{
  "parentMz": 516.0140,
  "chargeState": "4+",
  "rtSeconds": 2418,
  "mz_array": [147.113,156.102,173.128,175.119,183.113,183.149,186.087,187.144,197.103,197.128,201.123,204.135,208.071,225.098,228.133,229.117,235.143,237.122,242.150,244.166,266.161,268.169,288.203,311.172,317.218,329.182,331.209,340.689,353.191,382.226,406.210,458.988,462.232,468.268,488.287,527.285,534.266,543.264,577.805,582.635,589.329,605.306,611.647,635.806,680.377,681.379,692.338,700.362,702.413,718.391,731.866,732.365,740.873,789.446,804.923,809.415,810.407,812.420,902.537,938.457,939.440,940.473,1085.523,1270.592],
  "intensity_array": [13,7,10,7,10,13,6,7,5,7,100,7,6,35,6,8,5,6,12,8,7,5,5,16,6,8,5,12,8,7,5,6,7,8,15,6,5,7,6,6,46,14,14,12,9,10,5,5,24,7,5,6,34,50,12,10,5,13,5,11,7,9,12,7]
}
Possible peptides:
- DISHKPIGQFEETRFEK: 99%
Mods: none
Formula: C92H141N25O29
Calculated mass: 2060.0327 Da
Error: -2.8 ppm
Explained intensity: 40%
Neutral mass: 2060.027 Da
Cleavage: one end was not made by the enzyme
Order taken from the database: D1-I2, G8-Q9, T13-E16
Ions assigned: 147.113 y1; 201.123 a2; 229.117 b2; 340.689 y5(2+); 353.191 internal-SHK; 458.988 y15(4+); 534.266 y8-H2O(2+); 543.264 y8(2+); 582.635 y14(3+); 611.647 y15(3+); 635.806 y10(2+); 680.377 y5; 692.338 y11(2+); 731.866 y12-H2O(2+); 732.365 y12-NH3(2+); 740.873 y12(2+); 804.923 y13(2+); 809.415 y6; 938.457 y7; 1085.523 y8; 1270.592 y10

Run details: Taxonomy: Maribacter sp. MAR_2009_72. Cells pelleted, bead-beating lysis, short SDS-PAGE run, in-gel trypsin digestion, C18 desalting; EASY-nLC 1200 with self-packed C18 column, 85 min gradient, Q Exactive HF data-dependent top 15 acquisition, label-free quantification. Experimental condition: strain: MAR_2009_72 (DSM 29384); material: cells; medium: HaHa_100V with 0.3 g/L casamino acids; treatment: galactose; dose: 2 g/L; time: harvest at OD600 0.25. The digest was prepared with trypsin. Recorded with HCD fragmentation (instrument: Q Exactive HF).